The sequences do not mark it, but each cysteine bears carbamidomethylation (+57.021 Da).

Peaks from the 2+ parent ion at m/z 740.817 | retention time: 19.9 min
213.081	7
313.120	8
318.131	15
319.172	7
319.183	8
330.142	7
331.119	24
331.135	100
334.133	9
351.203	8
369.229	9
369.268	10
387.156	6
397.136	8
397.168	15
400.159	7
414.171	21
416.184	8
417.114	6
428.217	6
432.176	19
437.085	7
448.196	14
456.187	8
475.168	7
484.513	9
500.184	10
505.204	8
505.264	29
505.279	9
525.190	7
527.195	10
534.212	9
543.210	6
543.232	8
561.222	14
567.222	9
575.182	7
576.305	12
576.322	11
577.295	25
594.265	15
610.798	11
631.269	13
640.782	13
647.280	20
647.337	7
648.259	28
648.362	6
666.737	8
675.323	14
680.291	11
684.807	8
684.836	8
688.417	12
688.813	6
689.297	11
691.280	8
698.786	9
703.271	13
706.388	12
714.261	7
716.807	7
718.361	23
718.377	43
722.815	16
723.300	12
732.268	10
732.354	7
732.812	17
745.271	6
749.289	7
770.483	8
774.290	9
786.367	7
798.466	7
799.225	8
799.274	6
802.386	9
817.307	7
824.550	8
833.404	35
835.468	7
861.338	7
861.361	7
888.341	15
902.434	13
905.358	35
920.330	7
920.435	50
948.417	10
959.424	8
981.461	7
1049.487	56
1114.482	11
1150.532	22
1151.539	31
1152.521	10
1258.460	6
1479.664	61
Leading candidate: NSETESDAAAWGSR (0.99)
Mods: none | Theoretical neutral mass: 1479.6226 Da | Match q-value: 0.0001
Peak labels:
- 319.172: y3
- 505.264: y4
- 576.305: y5
- 647.337: y6
- 718.361: y7
- 833.404: y8
- 920.435: y9
- 1049.487: y10
- 1150.532: y11
- 331.119: b3
- 432.176: b4
- 561.222: b5
- 648.259: b6
- 905.358: b9
- 902.434: y9-H2O
- 631.269: y12-H2O++
- 313.120: b3-H2O
- 414.171: b4-H2O
- 543.210: b5-H2O
- 745.271: b7-H2O
- 817.307: b8-NH3
- 888.341: b9-NH3
- 318.131: int SET
- 1151.539: y11 isotope

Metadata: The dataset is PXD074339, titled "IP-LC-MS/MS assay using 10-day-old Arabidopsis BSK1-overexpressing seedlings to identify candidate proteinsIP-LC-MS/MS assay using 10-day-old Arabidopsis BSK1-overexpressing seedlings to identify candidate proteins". Species: Arabidopsis thaliana. The study seeks proteins that interact with the kinase BSK1 in Arabidopsis. Conditions of this sample: material: seedlings; time: 10 days; extract: anti-GFP immunoprecipitation. The digestion used trypsin. Which instrument and fragmentation? timsTOF Pro and CID.